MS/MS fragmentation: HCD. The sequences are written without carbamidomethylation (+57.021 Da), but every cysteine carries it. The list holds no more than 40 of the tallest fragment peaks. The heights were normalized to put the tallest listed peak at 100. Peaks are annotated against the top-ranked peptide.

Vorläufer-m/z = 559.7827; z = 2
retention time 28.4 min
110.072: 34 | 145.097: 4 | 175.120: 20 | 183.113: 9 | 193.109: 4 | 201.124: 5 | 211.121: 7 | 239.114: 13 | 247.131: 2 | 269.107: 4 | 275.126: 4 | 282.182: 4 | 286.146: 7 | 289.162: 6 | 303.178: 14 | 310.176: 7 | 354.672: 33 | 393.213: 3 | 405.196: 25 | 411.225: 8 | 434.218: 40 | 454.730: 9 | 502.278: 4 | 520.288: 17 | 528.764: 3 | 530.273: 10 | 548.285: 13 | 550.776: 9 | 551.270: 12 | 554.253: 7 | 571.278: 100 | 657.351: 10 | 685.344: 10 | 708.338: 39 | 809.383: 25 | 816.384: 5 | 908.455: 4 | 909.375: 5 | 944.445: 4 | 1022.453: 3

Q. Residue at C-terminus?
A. Arginine (R)

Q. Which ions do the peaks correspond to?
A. {"175.120": "y1", "303.178": "y2", "434.218": "y3", "571.278": "y4", "286.146": "y4 2+", "708.338": "y5", "354.672": "y5 2+", "809.383": "y6", "405.196": "y6 2+", "908.455": "y7", "454.730": "y7 2+", "310.176": "b3", "411.225": "b4", "548.285": "b5", "685.344": "b6", "816.384": "b7", "944.445": "b8", "554.253": "y4-NH3", "393.213": "b4-H2O", "530.273": "b5-H2O", "183.113": "a2", "282.182": "a3", "520.288": "a5", "657.351": "a6", "550.776": "prec-H2O 2+", "551.270": "prec-NH3 2+", "201.124": "int(VT)", "211.121": "int(TH-CO)", "239.114": "int(TH)", "247.131": "int(HH-CO)", "269.107": "int(HM)", "275.126": "int(HH)", "110.072": "imm(H)"}

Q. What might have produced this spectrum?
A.
  [-17.0265]-QVVTHHMQR: 99%

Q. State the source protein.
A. Actin-related protein 3B (ACTR3B, Q9P1U1), residues 366 to 374.

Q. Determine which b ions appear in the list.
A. b3, b4, b5, b6, b7 and b8.